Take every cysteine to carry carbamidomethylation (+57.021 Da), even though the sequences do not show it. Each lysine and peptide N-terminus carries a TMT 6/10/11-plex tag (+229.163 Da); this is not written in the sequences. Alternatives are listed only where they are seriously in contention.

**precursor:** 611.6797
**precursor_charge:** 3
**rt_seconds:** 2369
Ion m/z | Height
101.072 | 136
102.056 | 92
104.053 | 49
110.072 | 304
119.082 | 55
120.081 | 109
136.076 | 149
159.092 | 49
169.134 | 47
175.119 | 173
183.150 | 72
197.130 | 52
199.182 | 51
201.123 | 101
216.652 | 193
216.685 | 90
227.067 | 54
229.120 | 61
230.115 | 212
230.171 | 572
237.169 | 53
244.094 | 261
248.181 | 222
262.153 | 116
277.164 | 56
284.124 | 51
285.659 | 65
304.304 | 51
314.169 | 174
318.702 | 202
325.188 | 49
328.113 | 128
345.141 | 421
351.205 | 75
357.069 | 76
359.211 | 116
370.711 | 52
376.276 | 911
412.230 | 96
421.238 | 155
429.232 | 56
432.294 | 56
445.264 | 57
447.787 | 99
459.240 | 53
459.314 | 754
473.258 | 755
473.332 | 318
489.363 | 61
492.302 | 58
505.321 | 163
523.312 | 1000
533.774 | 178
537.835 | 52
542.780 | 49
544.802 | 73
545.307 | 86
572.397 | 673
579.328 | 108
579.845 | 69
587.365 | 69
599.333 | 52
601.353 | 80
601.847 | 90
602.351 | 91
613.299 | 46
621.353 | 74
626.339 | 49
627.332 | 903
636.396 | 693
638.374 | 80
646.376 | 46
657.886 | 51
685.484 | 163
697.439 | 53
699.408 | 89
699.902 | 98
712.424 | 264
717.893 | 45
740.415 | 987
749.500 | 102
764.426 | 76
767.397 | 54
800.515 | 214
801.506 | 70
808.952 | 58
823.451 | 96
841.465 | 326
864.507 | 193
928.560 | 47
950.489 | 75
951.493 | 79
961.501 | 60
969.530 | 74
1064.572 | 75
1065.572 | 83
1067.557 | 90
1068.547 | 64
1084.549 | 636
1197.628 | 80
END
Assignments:
ion	m/z
y1	376.28
y2	523.31
y3	636.40
y3²⁺	318.70
y5	864.51
b1	359.21
b2	473.26
b4	627.33
b5	740.42
b6	841.47
b7	969.53
b8	1084.55
b9	1197.63
y2-CH4SO	459.31
y3-CH4SO	572.40
y4-CH4SO	685.48
y5-CH4SO	800.52
b6-H2O	823.45
a2	445.26
a4	599.33
a5	712.42
internal DI-CO	201.12
internal DI	229.12
internal TQ	230.12
internal QD	244.09
internal TQD	345.14
imm(Q)	101.07
imm(E)	102.06
imm(M)	104.05
tag ion	230.17
Leading candidate: ENPGLTQDIIM(ox)K (prob. 99%)
Precursor mass error: +2.9 ppm; Matched intensity: 64%; Cleavages seen: 10 of 11; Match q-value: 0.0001; Protein match: Programmed cell death protein 10 (Pdcd10, Q6NX65); Order not shown by the fragments: P3-G4

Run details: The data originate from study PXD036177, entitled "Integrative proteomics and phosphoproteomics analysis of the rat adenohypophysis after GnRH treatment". Origin (species): Rattus norvegicus. Sample conditions: material: adenohypophysis; multiplexed conditions: negative control and GnRH (gonadorelin) treated. The digesting enzyme was trypsin. For these measurements the instrument was Q Exactive HF and fragmentation was done by HCD.